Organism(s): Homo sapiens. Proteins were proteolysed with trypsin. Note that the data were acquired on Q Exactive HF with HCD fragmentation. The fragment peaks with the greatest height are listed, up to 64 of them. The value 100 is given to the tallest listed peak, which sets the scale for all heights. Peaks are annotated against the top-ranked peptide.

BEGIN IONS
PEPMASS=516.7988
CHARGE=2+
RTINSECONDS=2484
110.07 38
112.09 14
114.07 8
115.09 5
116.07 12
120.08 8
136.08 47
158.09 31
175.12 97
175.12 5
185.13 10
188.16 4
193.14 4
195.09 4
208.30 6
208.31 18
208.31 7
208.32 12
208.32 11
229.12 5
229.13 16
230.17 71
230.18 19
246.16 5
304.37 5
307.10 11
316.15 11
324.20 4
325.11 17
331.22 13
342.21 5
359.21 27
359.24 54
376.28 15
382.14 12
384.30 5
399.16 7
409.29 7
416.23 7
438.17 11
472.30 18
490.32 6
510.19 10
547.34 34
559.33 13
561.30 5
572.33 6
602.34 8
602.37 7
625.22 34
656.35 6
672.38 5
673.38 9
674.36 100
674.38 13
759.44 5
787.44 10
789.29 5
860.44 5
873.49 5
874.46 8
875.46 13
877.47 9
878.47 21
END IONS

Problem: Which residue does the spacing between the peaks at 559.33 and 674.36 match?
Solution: Subtraction gives 115.03, which matches the residue mass of aspartate (D) (115.03).

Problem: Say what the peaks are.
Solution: immonium R-NH3 at 112.09 | y1-NH3 at 158.09 | y1 at 175.12 | internal IA at 185.13 | internal DI at 229.12 | y2-NH3 at 229.13 | intact tag at 230.17 | y2 at 246.16 | internal ISD at 316.15 | a1 at 331.22 | y3-NH3 at 342.21 | b1 at 359.21 | y3 at 359.24 | b2 at 472.30 | b3 at 559.33 | y5 at 561.30 | b4-H2O at 656.35 | b4 at 674.36 | y6 at 674.38 | a5 at 759.44 | b5 at 787.44

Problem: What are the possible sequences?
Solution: [TMT6plex]-EISDIAR
Confidence in the match: high
Next best: [TMT6plex]-ELSDLAR [very low]

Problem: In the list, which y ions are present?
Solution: y1, y2, y3, y5 and y6.

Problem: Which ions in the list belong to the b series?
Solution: b1, b2, b3, b4 and b5.

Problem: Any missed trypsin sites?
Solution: No missed cleavages.